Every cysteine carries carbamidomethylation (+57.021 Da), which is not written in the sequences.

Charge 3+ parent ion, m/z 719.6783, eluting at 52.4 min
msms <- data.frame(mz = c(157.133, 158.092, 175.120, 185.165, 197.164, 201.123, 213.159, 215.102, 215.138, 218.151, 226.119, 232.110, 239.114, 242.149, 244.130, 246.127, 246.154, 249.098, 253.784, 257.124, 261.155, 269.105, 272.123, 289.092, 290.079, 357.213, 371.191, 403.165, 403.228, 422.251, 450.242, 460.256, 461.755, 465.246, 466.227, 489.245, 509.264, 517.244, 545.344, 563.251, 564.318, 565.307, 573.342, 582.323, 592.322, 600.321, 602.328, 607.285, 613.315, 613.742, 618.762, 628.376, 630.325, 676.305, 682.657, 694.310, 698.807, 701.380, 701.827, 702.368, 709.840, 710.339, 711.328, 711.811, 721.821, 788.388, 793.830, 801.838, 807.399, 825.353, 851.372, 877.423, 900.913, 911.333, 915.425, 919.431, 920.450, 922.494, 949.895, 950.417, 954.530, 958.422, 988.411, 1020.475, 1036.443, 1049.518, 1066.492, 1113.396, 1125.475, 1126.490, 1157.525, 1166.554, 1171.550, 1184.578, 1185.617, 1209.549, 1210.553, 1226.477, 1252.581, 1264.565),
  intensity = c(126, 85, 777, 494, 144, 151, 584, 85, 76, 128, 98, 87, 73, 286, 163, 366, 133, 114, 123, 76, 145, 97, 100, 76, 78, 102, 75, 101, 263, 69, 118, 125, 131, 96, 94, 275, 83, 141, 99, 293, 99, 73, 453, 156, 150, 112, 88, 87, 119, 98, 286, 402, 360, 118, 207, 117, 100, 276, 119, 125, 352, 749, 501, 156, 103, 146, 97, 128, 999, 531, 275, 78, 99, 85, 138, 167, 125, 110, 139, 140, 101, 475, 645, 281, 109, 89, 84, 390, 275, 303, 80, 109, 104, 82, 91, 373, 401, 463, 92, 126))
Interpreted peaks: 158.092: y1-NH3; 175.120: y1; 357.213: b3; 489.245: y4; 676.305: b12-H2O++; 721.821: y13++; 788.388: y7; 801.838: y14++; 851.372: y15++; 900.913: y16++; 919.431: y8; 949.895: y17-NH3++; 958.422: y17++; 1020.475: y9; 1157.525: y10
Proposed sequence: IKDVVCGNNHTMALDEQGR [0.99]
Modified residues: only the fixed ones
Theoretical neutral mass: 2156.0103 Da
Matched intensity: 16%
Bonds covered: 11 of 18
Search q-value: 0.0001
From protein: RCC1-like domain-containing protein (NEMVEDRAFT_v1g179224, A7RL61)
Residues: 297-315
Taxon: Nematostella vectensis
Stretches of unproven order: I1-K2, G7-N9, A13-D15, E16-G18
Apparently also in the isolation window: KVCEIPFNSTNK, 2+, precursor 718.86. Ions: 261.155: y2; 517.244: b4; 630.325: b5; 807.399: y7; 1049.518: y9; 1209.549: y10

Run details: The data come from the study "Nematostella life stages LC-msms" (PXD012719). The sample was prepared from Nematostella vectensis. The digestion used trypsin. The instrument was Q Exactive, and the fragmentation method was HCD.